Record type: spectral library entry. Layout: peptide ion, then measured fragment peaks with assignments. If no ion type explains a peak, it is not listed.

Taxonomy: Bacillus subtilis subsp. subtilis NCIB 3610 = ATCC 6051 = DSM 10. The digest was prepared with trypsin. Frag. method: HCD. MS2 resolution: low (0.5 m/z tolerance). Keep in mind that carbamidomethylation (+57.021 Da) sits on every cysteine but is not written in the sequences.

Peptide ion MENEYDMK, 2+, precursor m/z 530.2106
233.18 78 a2
261.12 44 b2
278.16 68 y2
358.14 6 b3-17
375.12 14 b3
393.18 26 y3
504.07 9 b4
556.16 28 y4
557.21 8 y4 13C
667.12 9 b5
685.24 24 y5
686.28 6 y5 13C
782.21 18 b6
799.23 100 y6
800.33 28 y6 13C
928.33 60 y7
929.37 26 y7 13C
Estimated probability: 99%